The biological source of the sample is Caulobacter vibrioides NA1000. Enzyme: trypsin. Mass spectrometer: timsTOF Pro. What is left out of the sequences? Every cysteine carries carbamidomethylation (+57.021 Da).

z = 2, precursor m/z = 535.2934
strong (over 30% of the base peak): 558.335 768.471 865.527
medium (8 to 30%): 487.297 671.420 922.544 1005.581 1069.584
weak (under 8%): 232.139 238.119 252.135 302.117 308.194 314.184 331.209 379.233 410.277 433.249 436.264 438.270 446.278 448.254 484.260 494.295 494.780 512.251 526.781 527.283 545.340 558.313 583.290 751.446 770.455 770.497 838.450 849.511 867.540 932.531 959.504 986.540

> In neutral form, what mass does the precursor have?
Neutral mass = 2 × (m/z − 1.00728) = 1068.572 Da.

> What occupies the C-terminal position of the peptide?
Residue: arginine (R).

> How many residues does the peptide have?
11 residues.

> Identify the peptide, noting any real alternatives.
- M[+15.9949]GPPLAGVVGR [99%]

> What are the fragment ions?
232.14: y2
238.12: b3-CH4SO
252.14: int(GPP)
302.12: b3
308.19: int(PPL)
314.18: y3-NH3
331.21: y3
379.23: int(PPLA)
438.27: int(PLAGV)
448.25: b5-CH4SO
484.26: a5
487.30: y5
512.25: b5
526.78: parent-NH3^2+
558.34: y6
583.29: b6
671.42: y7
751.45: y8-NH3
768.47: y8
838.45: b9
865.53: y9
922.54: y10
1069.58: parent

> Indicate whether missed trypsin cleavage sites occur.
There are none.

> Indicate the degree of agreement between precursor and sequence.
theoretical_mz=535.2948; error=-2.6 ppm.